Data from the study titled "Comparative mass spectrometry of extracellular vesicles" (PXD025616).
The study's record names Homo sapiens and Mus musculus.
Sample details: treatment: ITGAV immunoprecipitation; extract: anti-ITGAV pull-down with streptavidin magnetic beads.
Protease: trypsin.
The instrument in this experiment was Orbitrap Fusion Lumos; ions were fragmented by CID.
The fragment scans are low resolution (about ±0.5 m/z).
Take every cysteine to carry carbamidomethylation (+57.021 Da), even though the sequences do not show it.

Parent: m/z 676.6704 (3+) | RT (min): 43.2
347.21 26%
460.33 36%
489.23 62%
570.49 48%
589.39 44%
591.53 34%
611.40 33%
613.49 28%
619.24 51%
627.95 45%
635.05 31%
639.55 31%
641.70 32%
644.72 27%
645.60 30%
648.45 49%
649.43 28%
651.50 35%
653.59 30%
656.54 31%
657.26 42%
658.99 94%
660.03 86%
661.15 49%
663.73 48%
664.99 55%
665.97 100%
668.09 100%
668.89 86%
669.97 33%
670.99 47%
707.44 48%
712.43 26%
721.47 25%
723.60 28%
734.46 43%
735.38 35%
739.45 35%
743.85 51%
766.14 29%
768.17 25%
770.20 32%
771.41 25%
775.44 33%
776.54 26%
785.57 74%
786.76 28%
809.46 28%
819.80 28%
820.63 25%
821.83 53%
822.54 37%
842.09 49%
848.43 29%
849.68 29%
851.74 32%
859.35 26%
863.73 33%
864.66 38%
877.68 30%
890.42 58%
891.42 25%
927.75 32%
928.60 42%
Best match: (ac)-MEEECRVLSIQSHVIR (prob. 0.90)
Theoretical neutral mass: 2026.9928 Da | Precursor error: -1.7 ppm | Backbone bonds with an ion: 4 of 15 | Protein: Pyridoxal kinase (PDXK, O00764) | Neutral mass: 2026.989 Da | Stretches of unproven order: M1-E2, C5-I10, S12-R16
Identified fragments: 611.40 (y5) | 645.60 (b10(2+) or y11-H2O(2+)) | 670.99 (p-H2O(3+)) | 721.47 (y6-H2O or b5) | 734.46 (y12(2+)) | 739.45 (y6) | 859.35 (b6-H2O) | 863.73 (y14(2+)) | 927.75 (b15(2+) or y15(2+))